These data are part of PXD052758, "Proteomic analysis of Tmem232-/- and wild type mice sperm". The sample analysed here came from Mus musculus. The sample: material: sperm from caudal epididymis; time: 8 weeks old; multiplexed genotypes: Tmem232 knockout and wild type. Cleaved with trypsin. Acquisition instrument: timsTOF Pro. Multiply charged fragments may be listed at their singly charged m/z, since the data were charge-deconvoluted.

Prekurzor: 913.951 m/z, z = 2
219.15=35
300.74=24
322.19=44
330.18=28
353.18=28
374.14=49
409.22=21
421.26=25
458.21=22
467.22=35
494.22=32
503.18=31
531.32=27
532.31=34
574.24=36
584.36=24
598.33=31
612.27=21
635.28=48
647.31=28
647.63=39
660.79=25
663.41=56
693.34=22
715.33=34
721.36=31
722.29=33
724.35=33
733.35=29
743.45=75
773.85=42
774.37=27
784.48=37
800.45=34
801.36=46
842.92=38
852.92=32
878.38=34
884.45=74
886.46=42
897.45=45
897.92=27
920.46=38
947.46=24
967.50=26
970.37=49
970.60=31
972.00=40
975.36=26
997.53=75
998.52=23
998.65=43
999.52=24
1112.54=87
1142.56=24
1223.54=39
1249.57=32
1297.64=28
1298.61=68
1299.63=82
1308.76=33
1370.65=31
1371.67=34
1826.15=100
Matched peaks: 322.19 is y2 | 421.26 is y3 | 715.33 is b6 | 721.36 is y5 | 884.45 is y6 | 997.53 is y7 | 1112.54 is y8 | 1298.61 is y9
Call: DLTQAWDLYYHVFR
Confidence in the match: 99%
PTMs: none; Theoretical neutral mass: 1825.8788 Da; Backbone bonds with an ion: 7 of 13; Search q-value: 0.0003; From protein: Serine/threonine-protein kinase mTOR (Mtor, Q9JLN9); Position in protein: 2096-2109; Order taken from the database: D1-A5, Y10-H11, F13-R14